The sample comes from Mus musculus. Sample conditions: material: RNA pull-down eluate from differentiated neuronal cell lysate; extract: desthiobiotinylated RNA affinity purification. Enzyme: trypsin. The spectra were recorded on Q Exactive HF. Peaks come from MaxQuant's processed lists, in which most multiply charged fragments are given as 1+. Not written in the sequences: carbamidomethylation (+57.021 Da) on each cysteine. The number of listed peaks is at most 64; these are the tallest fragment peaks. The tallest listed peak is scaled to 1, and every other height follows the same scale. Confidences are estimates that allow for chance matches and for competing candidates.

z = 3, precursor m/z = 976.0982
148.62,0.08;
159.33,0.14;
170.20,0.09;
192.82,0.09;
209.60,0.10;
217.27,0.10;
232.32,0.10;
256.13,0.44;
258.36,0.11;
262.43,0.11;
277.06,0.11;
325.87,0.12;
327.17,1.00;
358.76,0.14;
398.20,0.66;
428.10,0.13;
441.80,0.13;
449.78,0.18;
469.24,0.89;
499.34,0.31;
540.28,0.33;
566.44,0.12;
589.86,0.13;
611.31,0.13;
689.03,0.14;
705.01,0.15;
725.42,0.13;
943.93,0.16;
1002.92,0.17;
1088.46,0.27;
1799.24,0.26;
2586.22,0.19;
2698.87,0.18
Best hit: [+42.0106]-AAAAAAAAAAGDSDSWDADTFSM[+15.9949]EDPVRK (90%)
Modified residues: acetylation on the N-terminus and oxidation on M23 | Formula: C122H184N34O48S | Calculated monoisotopic mass: 2925.2723 Da | Precursor mass error: +0.2 ppm | Explained intensity: 51% | Cleavages seen: 7 of 28 | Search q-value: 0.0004 | Observed mass: 2925.273 Da | Residues the ladder does not order: A1-A3, A9-D25, P26-K29
Peak labels: 499.34 [y_4], 256.13 [b_3], 327.17 [b_4], 398.20 [b_5], 469.24 [b_6], 540.28 [b_7], 611.31 [b_8]